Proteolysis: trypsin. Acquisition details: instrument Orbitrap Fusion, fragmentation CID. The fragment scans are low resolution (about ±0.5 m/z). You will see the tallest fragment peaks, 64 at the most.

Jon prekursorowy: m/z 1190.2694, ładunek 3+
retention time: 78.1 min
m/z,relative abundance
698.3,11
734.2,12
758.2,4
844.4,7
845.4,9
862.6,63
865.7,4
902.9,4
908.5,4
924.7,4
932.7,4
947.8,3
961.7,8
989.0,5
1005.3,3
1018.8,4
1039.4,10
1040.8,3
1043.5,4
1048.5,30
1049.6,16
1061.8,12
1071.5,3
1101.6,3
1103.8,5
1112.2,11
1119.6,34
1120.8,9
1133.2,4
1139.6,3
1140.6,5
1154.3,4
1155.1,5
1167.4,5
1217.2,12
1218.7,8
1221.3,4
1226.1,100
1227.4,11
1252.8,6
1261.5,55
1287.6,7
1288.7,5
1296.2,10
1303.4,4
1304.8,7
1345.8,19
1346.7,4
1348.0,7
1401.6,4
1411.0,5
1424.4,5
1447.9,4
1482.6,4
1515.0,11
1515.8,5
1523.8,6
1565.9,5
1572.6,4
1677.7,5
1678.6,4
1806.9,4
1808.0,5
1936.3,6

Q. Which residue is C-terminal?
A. The residue is lysine (K).

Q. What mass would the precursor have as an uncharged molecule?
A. M = (m/z − 1.00728) × 3 = 3567.786 Da.

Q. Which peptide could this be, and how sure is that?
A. (tmt)-ELPEPLMTFNLYEEWTQVASVQDQDK(tmt)
Conf.: very strong, 99%

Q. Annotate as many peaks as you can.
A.
698.3 → b4
734.2 → y4
844.4 → y5-H2O
845.4 → y5-NH3
862.6 → y5
908.5 → b6
961.7 → y6
1039.4 → b7
1048.5 → y7
1049.6 → y7 isotope
1061.8 → b15²⁺
1101.6 → y8-H2O
1112.2 → b16²⁺
1119.6 → y8
1140.6 → b8
1218.7 → y9
1226.1 → b18²⁺
1261.5 → b19²⁺
1287.6 → b9
1288.7 → b9 isotope
1304.8 → b20²⁺
1401.6 → b10
1447.9 → y11
1515.0 → b11
1677.7 → b12
1678.6 → b12 isotope
1806.9 → b13
1808.0 → b13 isotope

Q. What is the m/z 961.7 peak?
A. The ion at m/z 961.7 is y6, corresponding to the last 6 residues (VQDQDK), charge 1+.